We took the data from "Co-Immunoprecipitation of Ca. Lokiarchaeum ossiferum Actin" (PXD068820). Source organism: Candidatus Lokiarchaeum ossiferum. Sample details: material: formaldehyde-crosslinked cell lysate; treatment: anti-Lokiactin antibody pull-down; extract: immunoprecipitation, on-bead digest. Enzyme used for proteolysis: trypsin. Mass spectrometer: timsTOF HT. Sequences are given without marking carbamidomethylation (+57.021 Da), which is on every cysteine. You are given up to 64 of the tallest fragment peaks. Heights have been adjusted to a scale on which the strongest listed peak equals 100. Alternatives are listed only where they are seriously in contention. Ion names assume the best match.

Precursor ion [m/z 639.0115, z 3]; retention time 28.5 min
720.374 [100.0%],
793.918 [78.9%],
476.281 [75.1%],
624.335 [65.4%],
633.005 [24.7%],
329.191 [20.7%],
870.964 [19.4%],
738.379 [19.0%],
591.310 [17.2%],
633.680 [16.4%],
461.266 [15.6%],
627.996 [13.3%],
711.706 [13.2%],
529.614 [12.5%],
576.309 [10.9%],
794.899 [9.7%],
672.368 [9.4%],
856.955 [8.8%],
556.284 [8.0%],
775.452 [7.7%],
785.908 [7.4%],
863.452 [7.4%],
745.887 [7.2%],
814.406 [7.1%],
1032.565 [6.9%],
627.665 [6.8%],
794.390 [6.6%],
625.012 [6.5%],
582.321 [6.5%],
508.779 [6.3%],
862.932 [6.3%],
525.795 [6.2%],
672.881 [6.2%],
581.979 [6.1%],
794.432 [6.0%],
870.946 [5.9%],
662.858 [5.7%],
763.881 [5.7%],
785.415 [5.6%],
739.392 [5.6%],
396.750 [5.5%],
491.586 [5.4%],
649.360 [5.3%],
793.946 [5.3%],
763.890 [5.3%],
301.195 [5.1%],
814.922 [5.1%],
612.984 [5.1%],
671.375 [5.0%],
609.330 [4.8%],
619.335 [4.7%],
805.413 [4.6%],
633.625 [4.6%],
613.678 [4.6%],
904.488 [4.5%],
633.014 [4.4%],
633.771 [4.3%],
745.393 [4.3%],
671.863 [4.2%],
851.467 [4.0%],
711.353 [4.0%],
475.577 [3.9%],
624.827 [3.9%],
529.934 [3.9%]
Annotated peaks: 476.281: y4; 591.310: y5; 738.379: y6; 745.393: y12^2; 793.918: y13^2; 529.614: y13^3; 329.191: b3; 396.750: b7^2; 461.266: b8^2; 662.858: b11^2; 720.374: b12^2; 763.890: b13^2; 814.406: b14^2; 870.964: b15^2; 863.452: y14-NH3^2; 775.452: b7-NH3; 1032.565: b9-NH3; 805.413: b14-H2O^2; 301.195: a3; 633.005: precursor-H2O^3
Putative IDs:
* TARPPLREQQFN(deam)STIR (0.99)
Mods: deamidation on N12; Chemical formula: C82H135N27O26; Calculated mass: 1914.0072 Da; Error: +2.9 ppm; Matched intensity: 56%; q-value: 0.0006; Observed mass: 1914.013 Da